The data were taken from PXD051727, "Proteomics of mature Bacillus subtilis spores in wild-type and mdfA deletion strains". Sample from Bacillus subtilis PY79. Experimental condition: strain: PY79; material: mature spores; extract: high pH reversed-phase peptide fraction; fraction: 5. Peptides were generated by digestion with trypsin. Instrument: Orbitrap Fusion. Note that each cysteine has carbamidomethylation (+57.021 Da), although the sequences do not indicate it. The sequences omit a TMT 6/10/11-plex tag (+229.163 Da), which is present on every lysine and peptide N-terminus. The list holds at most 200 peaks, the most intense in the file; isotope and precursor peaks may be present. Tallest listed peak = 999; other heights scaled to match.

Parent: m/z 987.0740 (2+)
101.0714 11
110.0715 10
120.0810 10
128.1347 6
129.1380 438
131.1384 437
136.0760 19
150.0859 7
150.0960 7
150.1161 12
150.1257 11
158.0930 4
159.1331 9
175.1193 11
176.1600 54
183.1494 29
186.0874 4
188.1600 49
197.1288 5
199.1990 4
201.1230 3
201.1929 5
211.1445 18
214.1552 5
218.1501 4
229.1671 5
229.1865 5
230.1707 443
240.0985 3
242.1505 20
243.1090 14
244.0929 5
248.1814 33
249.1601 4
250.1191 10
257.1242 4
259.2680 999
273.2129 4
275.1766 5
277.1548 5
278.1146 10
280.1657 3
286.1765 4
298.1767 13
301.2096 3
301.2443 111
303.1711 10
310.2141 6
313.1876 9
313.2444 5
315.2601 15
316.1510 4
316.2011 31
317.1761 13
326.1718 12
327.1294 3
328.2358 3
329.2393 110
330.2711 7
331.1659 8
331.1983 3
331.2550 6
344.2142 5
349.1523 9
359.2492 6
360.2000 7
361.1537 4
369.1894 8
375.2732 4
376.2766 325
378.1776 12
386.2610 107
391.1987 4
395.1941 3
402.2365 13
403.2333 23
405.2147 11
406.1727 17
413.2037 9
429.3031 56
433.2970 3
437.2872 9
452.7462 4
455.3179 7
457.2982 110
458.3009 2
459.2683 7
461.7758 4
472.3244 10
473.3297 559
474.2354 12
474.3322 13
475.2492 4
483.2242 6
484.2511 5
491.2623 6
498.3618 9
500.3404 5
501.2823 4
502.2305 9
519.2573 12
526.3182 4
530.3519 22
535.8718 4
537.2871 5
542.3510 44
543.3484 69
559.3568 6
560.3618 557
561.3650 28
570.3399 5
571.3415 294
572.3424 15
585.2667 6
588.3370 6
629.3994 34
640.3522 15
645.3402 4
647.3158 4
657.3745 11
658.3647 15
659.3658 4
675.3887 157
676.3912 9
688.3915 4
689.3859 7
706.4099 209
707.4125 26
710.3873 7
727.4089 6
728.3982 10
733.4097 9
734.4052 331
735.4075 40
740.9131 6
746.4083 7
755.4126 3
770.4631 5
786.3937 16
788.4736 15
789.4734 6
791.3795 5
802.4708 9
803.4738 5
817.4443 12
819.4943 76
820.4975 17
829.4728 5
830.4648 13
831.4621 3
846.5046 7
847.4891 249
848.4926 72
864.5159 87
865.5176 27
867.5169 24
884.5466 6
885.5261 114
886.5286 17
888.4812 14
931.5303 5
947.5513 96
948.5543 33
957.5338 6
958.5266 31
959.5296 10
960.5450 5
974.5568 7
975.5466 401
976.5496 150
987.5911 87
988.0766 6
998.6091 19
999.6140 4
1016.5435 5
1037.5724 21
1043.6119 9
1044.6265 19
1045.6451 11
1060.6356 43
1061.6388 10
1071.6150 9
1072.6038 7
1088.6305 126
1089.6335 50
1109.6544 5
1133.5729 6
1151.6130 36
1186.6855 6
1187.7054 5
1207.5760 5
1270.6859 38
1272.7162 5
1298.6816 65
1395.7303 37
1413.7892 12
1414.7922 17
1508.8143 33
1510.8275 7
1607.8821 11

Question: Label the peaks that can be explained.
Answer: 376.28 is y1 | 473.33 is y2 | 560.36 is y3 | 675.39 is y4 | 788.47 is y5 | 885.53 is y6 | 998.61 is y7 | 329.24 is b1 | 386.26 is b2 | 457.30 is b3 | 571.34 is b4 | 734.41 is b5 | 847.49 is b6 | 975.55 is b7 | 1088.63 is b8 | 1413.79 is b11 | 359.25 is y1-NH3 | 455.32 is y2-H2O | 542.35 is y3-H2O | 657.37 is y4-H2O | 658.36 is y4-NH3 | 770.46 is y5-H2O | 867.52 is y6-H2O | 829.47 is b6-H2O | 830.46 is b6-NH3 | 957.53 is b7-H2O | 958.53 is b7-NH3 | 1071.62 is b8-NH3 | 301.24 is a1 | 429.30 is a3 | 543.35 is a4 | 706.41 is a5 | 819.49 is a6 | 947.55 is a7 | 1060.64 is a8 | 158.09 is AN-CO internal | 183.15 is LP-CO internal | 186.09 is AN internal | 211.14 is LP internal | 214.16 is LQ-CO internal | 242.15 is LQ internal | 243.11 is GAN internal | 249.16 is YL-CO internal | 250.12 is NY-CO internal | 277.15 is YL internal | 278.11 is NY internal | 316.15 is IN[Deamidated]S internal | 326.17 is PIN[Deamidated] internal | 349.15 is ANY internal | 391.20 is NYL internal | 405.21 is YLQ internal | 406.17 is GANY internal | 413.20 is PIN[Deamidated]S internal | 519.26 is NYLQ internal | 101.07 is imm(Q) | 136.08 is imm(Y) | 230.17 is whole tag | 128.13 is reporter ion | 129.14 is reporter ion | 131.14 is reporter ion | 458.30 is b3 iso1 | 474.33 is y2 iso1 | 561.37 is y3 iso1 | 572.34 is b4 iso1 | 659.37 is y4-NH3 iso1 | 676.39 is y4 iso1 | 707.41 is a5 iso1 | 735.41 is b5 iso1 | 789.47 is y5 iso1 | 820.50 is a6 iso1 | 831.46 is b6-NH3 iso1 | 848.49 is b6 iso1 | 886.53 is y6 iso1 | 948.55 is a7 iso1 | 959.53 is b7-NH3 iso1 | 976.55 is b7 iso1 | 999.61 is y7 iso1 | 1061.64 is a8 iso1 | 1089.63 is b8 iso1 | 1414.79 is b11 iso1

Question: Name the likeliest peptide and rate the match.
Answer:
1. VGANYLQLPIN[Deamidated]SPK 99%